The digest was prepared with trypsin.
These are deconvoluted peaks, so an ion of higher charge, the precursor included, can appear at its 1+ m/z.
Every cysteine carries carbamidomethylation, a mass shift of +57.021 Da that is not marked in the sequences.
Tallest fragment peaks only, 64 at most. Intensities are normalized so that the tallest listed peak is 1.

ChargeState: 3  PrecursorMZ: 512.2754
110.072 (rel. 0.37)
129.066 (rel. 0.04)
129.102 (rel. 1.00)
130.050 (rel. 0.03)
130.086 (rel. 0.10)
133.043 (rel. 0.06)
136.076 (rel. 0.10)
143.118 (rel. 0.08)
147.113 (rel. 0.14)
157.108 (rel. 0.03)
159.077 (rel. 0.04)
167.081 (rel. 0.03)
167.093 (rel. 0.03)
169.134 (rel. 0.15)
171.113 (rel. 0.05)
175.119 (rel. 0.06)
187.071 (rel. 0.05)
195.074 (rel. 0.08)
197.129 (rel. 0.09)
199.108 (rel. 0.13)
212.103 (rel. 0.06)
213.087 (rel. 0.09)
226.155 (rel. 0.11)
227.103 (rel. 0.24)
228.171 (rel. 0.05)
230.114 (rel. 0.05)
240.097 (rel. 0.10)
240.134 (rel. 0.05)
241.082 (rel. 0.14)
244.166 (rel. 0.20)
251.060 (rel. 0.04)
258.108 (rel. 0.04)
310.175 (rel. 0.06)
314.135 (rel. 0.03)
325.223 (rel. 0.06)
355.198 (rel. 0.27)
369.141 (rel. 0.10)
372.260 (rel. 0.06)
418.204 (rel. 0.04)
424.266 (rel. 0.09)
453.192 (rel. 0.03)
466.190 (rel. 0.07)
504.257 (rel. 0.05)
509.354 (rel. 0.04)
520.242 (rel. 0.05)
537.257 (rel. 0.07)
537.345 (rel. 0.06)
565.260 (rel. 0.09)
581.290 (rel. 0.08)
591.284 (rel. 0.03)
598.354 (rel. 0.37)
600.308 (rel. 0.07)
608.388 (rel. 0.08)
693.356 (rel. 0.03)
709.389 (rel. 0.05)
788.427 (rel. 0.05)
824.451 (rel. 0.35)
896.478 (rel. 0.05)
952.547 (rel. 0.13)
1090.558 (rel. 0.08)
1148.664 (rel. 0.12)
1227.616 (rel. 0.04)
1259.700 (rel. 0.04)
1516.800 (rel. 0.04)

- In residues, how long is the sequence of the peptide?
  Number of residues: 13.

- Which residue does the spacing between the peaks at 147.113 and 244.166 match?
  That is a gap of 97.053, so it matches proline (P) (residue mass 97.053).

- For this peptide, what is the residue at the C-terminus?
  K (lysine).

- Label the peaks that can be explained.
  147.113: y1 +K | 244.166: y2 +P | 372.260: y3 +K | 598.354: y5 +PE | 824.451: y7 +PE | 952.547: y8 +K | 1148.664: y10 +PV | 258.108: b2 +QE | 129.102: y1-H2O | 130.086: y1-NH3 | 226.155: y2-H2O | 709.389: y6-H2O | 355.198: y6-H2O²⁺ | 1259.700: y11-H2O | 240.097: b2-H2O | 241.082: b2-NH3 | 369.141: b3-H2O | 466.190: b4-H2O | 565.260: b5-H2O | 693.356: b6-H2O | 230.114: a2 | 325.223: internal PVK | 581.290: internal PEPEK

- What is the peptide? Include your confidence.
  QEEPVKPEPEKPK
Confidence: 0.99
Other candidates: none